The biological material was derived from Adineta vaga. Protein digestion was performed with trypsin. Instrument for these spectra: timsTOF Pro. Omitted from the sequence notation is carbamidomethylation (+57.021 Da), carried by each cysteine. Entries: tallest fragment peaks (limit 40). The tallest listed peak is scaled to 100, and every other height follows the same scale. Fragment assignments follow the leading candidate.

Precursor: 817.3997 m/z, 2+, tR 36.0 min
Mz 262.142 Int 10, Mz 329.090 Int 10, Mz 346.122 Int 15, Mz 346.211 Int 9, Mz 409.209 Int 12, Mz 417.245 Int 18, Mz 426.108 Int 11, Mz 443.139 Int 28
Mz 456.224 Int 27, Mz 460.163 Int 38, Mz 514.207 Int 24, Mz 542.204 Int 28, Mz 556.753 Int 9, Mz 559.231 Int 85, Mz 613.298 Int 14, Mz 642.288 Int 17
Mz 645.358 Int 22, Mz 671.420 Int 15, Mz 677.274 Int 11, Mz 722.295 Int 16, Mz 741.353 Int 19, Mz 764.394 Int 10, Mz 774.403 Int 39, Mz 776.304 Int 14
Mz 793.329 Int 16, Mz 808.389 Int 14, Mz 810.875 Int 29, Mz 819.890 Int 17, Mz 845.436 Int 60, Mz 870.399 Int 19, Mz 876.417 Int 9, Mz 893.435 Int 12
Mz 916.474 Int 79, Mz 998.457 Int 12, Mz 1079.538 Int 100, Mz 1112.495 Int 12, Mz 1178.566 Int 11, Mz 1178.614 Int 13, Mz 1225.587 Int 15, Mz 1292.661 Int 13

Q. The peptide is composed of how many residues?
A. Residues: 14.

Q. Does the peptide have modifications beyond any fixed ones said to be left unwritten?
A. Modifications to report: none.

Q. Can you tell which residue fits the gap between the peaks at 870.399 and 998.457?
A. It works out to 128.058, which fits glutamine (Q) (residue mass 128.059).

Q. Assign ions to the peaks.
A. y2 +DK (262.142), y3 +F (409.209), y6 +QNL (764.394), y7 +E (893.435), y10 +GEV (1178.566), b4 (456.224), b6 +GE (642.288), b7 +V (741.353), b8 +E (870.399), b9 +Q (998.457), b10 +N (1112.495), b10++ (556.753), b11 +L (1225.587), b11++ (613.298), y7-NH3 (876.417), precursor-H2O++ (808.389)

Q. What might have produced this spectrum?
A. SRPDGEVEQNLFDK (0.99)

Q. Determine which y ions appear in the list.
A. y2, y3, y6, y7 and y10.

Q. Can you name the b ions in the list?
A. b4, b6, b7, b8, b9, b10 and b11.